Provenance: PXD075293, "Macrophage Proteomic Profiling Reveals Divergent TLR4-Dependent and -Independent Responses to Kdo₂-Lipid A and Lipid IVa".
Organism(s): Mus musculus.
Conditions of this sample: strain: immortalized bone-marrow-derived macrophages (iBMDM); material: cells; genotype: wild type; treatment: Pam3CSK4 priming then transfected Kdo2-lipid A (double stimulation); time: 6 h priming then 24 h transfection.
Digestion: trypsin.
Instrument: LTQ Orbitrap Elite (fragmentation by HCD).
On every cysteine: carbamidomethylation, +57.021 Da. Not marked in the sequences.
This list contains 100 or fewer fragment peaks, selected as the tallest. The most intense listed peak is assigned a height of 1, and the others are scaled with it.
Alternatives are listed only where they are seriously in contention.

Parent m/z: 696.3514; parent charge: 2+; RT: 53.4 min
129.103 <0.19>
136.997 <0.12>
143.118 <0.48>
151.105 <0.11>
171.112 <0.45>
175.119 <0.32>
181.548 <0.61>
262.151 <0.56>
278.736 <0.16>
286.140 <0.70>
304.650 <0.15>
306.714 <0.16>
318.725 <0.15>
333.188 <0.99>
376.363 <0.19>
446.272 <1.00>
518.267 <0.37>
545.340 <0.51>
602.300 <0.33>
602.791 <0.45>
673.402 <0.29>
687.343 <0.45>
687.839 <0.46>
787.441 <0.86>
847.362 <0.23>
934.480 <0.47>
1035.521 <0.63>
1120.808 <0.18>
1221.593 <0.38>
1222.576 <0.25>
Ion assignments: 175.119 y1 +R; 262.151 y2 +S; 333.188 y3 +A; 446.272 y4 +L; 545.340 y5 +V; 673.402 y6 +Q; 787.441 y7 +N; 934.480 y8 +M(ox); 1035.521 y9 +T; 518.267 y9^2+; 1221.593 y11 +DA; 171.112 b2 +AV; 286.140 b3 +D; 847.362 b8; 602.791 y11-NH3^2+; 143.118 a2; 687.343 p-H2O^2+; 687.839 p-NH3^2+
Best candidate: AVDATM(ox)NQVLASR
Estimated confidence: 99%
Molecular formula: C56H98N18O21S
Intensity explained: 79%
Backbone bonds with an ion: 11 of 12
Source protein: Protein disulfide-isomerase A6 (Pdia6, Q3TML0)
Position in protein: 224-236
Precursor neutral mass: 1390.688 Da
Termini: one end was not made by the enzyme
Residues the ladder does not order: A1-V2